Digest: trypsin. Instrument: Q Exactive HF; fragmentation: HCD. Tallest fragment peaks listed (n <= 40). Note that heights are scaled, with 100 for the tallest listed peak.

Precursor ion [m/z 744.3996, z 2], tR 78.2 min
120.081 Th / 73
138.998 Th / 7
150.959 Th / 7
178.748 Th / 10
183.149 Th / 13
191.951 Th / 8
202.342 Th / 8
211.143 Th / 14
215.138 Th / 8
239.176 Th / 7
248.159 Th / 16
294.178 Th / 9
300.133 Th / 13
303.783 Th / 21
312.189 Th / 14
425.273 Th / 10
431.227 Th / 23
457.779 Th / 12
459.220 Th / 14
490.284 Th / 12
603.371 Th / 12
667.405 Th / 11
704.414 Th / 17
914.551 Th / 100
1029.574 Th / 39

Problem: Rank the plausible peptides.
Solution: [Gln->pyro-Glu]-QSFLDPLTLLETK
Probability: 99%
Could also be: none

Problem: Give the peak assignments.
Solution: 914.551 y8, 120.081 immonium F, 1029.574 y9, 431.227 a4, 704.414 y6, 248.159 y2, 459.220 b4, 211.143 internal-PL, 312.189 internal-PLT, 183.149 internal-PL-CO, 457.779 y8++, 490.284 y4, 603.371 y5, 425.273 internal-PLTL, 294.178 internal-PLT-H2O, 215.138 internal-LT

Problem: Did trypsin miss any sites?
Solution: There are none.

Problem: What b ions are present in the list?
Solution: b4.

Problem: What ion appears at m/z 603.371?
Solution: m/z 603.371 is labelled y5, which refers to the last 5 residues (LLETK), charge 1+.

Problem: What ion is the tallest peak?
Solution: The m/z 914.551 peak is y8, meaning the last 8 residues (PLTLLETK), charge 1+.